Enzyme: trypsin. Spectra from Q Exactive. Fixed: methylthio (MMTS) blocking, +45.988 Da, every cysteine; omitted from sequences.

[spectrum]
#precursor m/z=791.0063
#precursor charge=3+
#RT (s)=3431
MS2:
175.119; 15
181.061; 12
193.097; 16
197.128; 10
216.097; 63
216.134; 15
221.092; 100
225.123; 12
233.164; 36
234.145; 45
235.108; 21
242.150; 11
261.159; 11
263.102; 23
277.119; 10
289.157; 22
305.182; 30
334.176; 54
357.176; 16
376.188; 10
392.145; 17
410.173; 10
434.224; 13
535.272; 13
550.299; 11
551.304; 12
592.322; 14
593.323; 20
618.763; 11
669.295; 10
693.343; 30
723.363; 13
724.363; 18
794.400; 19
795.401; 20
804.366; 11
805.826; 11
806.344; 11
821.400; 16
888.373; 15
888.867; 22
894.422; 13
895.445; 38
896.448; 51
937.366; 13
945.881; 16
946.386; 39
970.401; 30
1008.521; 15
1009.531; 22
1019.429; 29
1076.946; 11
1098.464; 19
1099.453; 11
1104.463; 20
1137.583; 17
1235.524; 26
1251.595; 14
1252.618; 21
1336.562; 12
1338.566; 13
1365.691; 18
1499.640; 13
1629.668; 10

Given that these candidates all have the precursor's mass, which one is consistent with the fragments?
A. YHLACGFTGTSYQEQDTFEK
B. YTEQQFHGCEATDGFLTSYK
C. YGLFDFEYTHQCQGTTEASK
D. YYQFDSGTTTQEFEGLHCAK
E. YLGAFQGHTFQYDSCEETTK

C, that is, YGLFDFEYTHQCQGTTEASK. Matched fragment ions of the b and y series: 1 for A, 2 for B, 17 for C, 1 for D and 3 for E.

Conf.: almost certain
Marked peaks: y2 234.15, y3 305.18, y4 434.22, y5 535.27, y7 693.34, y8 821.40, y9 970.40, y10 1098.46, y11 1235.52, y12 1336.56, y13 1499.64, y15 2+ 888.37, y16 2+ 945.88, y17 2+ 1019.43, y19 2+ 1104.46, b2 221.09, b3 334.18, y2-H2O 216.13, y8-NH3 804.37, y14-H2O 2+ 805.83, y16-NH3 2+ 937.37, a2 193.10, int(LF-CO) 233.16, int(FD-CO) 235.11, int(LF) 261.16, int(FD) 263.10, int(FE) 277.12, int(LFD) 376.19, int(DFE) 392.15, int(FDF) 410.17, y15 2+ isotope 888.87